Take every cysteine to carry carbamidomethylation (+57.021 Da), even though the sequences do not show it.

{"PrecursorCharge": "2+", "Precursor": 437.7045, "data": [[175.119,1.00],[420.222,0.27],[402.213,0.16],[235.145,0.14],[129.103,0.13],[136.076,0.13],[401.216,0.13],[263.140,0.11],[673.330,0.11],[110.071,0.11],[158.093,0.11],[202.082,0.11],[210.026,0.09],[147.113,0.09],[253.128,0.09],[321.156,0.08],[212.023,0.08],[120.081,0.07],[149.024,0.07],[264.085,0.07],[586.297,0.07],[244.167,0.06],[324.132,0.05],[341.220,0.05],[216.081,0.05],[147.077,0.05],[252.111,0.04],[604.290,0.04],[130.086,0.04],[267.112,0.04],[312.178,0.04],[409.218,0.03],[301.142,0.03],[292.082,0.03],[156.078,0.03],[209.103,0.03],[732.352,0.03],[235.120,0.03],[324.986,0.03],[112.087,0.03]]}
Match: SNSGQPER (confidence 95%)
PTMs: none; Error: +0.4 ppm; Explained intensity: 39%; Bonds covered: 4 of 7; Species: Homo sapiens; Measured neutral mass: 873.394 Da; Specificity: one end was not made by the enzyme
Marked peaks:
112.09,imm R-NH3
158.09,y1-NH3
175.12,y1
202.08,b2
401.22,y3
586.30,y5
673.33,y6

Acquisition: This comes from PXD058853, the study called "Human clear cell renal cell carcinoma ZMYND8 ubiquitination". Sample source (organism): Homo sapiens. Recorded for this sample: strain: HEK293T; material: cell lysate immunoprecipitate; genotype: overexpression of tagged ZMYND8, ubiquitin and SPOP. The proteins were cleaved with trypsin. Acquired on LTQ Orbitrap Elite. Multiply charged fragments may be listed at their singly charged m/z, since the data were charge-deconvoluted.